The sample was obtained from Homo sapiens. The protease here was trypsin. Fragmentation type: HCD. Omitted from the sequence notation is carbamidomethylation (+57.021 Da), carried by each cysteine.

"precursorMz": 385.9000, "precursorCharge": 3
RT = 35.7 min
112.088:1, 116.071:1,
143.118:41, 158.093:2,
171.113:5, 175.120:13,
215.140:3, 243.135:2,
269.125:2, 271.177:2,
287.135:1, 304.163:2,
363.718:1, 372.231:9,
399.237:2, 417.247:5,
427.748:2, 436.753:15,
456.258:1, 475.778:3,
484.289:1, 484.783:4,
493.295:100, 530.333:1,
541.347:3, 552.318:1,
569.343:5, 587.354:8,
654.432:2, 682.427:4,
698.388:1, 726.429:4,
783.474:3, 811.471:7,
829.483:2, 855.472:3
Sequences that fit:
#1 [+42.0106]-KRIEGLIER (prob. 99%)
Modifications: acetylation on the N-terminus
Intensity explained: 81%
Protein match: Cullin-3 (CUL3, Q13618)
Location: 743-751
Species: Homo sapiens
Interpreted peaks: {"Imm-R-NH3": 112.088, "a1": 143.118, "y1-NH3": 158.093, "b1": 171.113, "y1": 175.120, "IE-CO internal": 215.140, "IE internal": 243.135, "y2-NH3": 287.135, "y2": 304.163, "y3-H2O": 399.237, "y3": 417.247, "RIEG internal": 456.258, "y8-H2O(2+)": 484.289, "y8-NH3(2+)": 484.783, "y8(2+)": 493.295, "y4": 530.333, "a4": 541.347, "b4-NH3": 552.318, "b4": 569.343, "y5": 587.354, "y6-H2O": 698.388, "y7-H2O": 811.471, "y7": 829.483}